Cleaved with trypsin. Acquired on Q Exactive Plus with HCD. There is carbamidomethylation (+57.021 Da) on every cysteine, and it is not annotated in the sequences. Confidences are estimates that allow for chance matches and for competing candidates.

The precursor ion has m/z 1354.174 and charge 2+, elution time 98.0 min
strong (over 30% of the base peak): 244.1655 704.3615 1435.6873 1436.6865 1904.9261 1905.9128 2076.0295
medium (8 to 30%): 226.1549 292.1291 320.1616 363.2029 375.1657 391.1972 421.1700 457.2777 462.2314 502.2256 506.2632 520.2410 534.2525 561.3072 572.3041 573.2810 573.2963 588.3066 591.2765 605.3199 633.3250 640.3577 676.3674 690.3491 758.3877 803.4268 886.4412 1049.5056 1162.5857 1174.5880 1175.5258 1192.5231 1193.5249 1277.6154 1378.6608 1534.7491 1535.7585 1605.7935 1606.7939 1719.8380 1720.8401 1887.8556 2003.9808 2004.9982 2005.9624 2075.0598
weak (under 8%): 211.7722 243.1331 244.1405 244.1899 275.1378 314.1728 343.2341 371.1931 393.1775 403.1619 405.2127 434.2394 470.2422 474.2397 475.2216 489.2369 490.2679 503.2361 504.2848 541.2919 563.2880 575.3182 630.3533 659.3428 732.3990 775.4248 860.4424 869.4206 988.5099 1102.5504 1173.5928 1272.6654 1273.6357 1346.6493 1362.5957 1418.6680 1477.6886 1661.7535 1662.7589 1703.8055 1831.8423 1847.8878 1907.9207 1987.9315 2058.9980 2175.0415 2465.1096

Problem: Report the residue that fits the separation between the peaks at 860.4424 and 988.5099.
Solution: Gap: 128.0675 | Match: glutamine (Q) | Residue mass: 128.0586

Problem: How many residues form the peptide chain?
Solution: The peptide has 25 residues.

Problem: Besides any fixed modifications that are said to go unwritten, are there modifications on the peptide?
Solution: No reportable modification.

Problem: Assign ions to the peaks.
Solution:
y2 +PK: 244.1655
y3 +V: 343.2341
y4 +N: 457.2777
y5 +D: 572.3041
y6 +W: 758.3877
y7 +Q: 886.4412
y8 +Y: 1049.5056
y9 +L: 1162.5857
y10 +D: 1277.6154
y11 +T: 1378.6608
y12 +G: 1435.6873
y13 +V: 1534.7491
y14 +A: 1605.7935
y15 +N: 1719.8380
y16 +Q: 1847.8878
y17 +G: 1904.9261
y18 +V: 2003.9808
b2 +IE: 243.1331
b3 +A: 314.1728
b4 +G: 371.1931
b5 +Y: 534.2525
b6 +V: 633.3250
b7 +A: 704.3615
b8 +V: 803.4268
b9 +G: 860.4424
b10 +Q: 988.5099
b11 +N: 1102.5504
b12 +A: 1173.5928
b13 +V: 1272.6654
y2-H2O: 226.1549
y7-NH3: 869.4206
y12-NH3: 1418.6680
a5: 506.2632
a7: 676.3674
int. AGY: 292.1291
int. GYV: 320.1616
int. AGYV: 391.1972
int. LYQ: 405.2127
int. EAGY: 421.1700
int. DLYQ: 520.2410
y12 13C: 1436.6865
y13 13C: 1535.7585
y14 13C: 1606.7939
y15 13C: 1720.8401

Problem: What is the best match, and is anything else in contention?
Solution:
1. IEAGYVAVGQNAVGTDLYQWDNVPK	high, 99%

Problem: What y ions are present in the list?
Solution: y2, y3, y4, y5, y6, y7, y8, y9, y10, y11, y12, y13, y14, y15, y16, y17 and y18.

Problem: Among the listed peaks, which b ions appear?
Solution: b2, b3, b4, b5, b6, b7, b8, b9, b10, b11, b12 and b13.

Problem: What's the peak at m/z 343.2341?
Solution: m/z 343.2341 is due to y3, that is, the last 3 residues (VPK), charge 1+.